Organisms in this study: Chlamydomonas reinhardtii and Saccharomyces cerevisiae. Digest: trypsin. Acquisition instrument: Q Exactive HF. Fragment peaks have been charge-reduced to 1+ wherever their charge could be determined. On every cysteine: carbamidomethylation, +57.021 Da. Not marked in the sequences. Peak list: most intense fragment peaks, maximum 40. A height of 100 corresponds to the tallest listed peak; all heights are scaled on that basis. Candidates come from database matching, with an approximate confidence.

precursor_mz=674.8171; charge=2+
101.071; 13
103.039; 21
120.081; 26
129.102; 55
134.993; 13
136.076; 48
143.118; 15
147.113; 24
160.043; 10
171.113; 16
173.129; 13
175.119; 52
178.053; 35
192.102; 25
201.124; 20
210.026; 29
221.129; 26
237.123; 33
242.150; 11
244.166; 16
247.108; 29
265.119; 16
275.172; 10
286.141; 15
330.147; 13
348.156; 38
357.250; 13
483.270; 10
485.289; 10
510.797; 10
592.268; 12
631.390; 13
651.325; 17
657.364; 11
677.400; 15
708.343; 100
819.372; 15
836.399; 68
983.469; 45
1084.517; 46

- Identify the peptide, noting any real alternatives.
  YTTFQGSQNFR
Est. probability: 99%

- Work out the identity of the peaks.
  Q immonium 101.071
F immonium 120.081
Y immonium 136.076
y1 175.119
a2 237.123
b2-H2O 247.108
b2 265.119
b3-H2O 348.156
y5 651.325
y6 708.343
y7-NH3 819.372
y7 836.399
y8 983.469
y9 1084.517

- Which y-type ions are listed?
  y1, y5, y6, y7, y8 and y9.

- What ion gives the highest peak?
  At m/z 708.343 the ion is y6, which denotes the last 6 residues (GSQNFR), charge 1+.